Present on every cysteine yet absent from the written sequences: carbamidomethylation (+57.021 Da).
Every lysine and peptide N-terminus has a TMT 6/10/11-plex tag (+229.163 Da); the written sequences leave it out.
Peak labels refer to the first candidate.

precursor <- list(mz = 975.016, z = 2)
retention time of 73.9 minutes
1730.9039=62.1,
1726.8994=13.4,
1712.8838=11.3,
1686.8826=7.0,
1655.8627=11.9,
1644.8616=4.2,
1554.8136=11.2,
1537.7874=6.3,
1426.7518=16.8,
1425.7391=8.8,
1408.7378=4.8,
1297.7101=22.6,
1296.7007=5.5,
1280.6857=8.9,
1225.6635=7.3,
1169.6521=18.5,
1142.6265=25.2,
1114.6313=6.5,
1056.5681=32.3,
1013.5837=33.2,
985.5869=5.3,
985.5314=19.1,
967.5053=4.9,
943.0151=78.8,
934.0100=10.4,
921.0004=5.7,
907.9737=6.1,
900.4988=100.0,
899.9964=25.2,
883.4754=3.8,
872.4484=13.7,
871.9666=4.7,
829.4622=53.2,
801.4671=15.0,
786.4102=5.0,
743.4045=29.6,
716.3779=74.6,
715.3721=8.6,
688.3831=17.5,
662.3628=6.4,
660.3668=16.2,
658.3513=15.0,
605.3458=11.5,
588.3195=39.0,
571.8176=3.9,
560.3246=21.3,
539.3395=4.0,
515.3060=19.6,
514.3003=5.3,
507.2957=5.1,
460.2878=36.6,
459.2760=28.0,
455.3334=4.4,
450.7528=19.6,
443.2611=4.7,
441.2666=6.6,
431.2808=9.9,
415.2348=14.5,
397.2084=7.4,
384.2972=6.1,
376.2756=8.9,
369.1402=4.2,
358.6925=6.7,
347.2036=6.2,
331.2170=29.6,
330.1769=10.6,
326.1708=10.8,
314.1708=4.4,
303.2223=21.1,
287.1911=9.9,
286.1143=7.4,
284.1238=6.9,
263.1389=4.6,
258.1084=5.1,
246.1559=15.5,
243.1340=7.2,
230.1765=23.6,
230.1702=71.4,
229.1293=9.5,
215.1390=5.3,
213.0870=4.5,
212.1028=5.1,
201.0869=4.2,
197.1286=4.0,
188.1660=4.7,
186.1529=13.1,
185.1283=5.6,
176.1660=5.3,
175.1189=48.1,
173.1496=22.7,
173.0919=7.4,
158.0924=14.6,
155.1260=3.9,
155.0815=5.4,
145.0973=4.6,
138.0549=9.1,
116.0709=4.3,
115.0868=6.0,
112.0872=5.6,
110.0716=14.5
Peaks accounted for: 175.1189 is y1 +R | 246.1559 is y2 +A | 347.2036 is y3 +T | 460.2878 is y4 +L | 660.3668 is y6 +AE | 331.2170 is b1 +T | 459.2760 is b2 +Q | 588.3195 is b3 +E | 716.3779 is b4 +Q | 829.4622 is b5 +L | 900.4988 is b6 +A | 1013.5837 is b7 +L | 1142.6265 is b8 +E | 158.0924 is y1-NH3 | 229.1293 is y2-NH3 | 330.1769 is y3-NH3 | 443.2611 is y4-NH3 | 743.4045 is y7-CH4SO | 872.4484 is y8-CH4SO | 985.5314 is y9-CH4SO | 1056.5681 is y10-CH4SO | 1169.6521 is y11-CH4SO | 1297.7101 is y12-CH4SO | 1426.7518 is y13-CH4SO | 1554.8136 is y14-CH4SO | 441.2666 is b2-H2O | 883.4754 is b6-NH3 | 1225.6635 is b9-CH4SO | 1296.7007 is b10-CH4SO | 1425.7391 is b11-CH4SO | 303.2223 is a1 | 431.2808 is a2 | 560.3246 is a3 | 688.3831 is a4 | 801.4671 is a5 | 985.5869 is a7 | 1114.6313 is a8 | 943.0151 is precursor-CH4SO(2+) | 314.1708 is int ALE | 112.0872 is immonium R-NH3 | 230.1702 is intact tag
Possible peptides:
- TQEQLALEM(+15.99)AELTAR: 99%
Chemical formula: C79[13C]4H142N21[15N]O29S; Calculated monoisotopic mass: 1948.0138 Da; Share of listed intensity explained: 65%; Bonds covered: 13 of 14; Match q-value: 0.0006; Protein match: Moesin (MSN, P26038); Protein's organism: Homo sapiens

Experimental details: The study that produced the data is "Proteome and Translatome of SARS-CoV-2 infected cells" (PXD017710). The specimen is from Homo sapiens. Proteolytic enzyme: trypsin. For these measurements the instrument was Q Exactive HF and fragmentation was done by HCD.